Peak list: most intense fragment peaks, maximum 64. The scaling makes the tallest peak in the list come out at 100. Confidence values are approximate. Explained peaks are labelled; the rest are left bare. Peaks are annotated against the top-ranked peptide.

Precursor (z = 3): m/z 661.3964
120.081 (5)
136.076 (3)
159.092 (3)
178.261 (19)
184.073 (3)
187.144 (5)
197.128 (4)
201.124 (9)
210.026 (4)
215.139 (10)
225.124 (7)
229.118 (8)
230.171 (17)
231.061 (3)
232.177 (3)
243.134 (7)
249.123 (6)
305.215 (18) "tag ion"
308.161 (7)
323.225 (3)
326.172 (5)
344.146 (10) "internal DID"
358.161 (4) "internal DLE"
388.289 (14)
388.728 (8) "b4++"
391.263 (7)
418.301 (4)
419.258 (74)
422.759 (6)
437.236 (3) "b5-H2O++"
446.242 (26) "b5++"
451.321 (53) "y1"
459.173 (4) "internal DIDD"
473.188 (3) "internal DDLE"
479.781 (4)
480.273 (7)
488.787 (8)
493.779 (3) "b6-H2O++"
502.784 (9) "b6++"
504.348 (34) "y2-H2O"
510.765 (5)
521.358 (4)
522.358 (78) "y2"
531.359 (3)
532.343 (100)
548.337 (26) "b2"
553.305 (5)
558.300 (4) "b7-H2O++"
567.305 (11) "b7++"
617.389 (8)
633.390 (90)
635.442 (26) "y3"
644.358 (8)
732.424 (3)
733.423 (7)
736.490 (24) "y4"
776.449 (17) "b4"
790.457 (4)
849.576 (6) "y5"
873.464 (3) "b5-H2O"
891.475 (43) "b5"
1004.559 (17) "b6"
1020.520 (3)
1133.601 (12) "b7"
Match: K[TMTpro]DIDDLELTLAK[TMTpro] [90%]; alternatively [TMTpro]-KDIDDLELTLAK[TMTpro] [10%]
Chemical formula: C76[13C]14H154N16[15N]4O28
Theoretical neutral mass: 1981.1593 Da
Precursor error: +4.1 ppm
Explained intensity: 47%

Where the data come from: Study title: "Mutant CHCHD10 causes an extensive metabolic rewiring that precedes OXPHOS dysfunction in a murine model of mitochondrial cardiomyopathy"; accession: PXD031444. Sample species: Mus musculus. Recorded for this sample: material: heart. The digest was prepared with trypsin. Tandem mass spectra were obtained on Orbitrap Fusion Lumos by means of HCD fragmentation.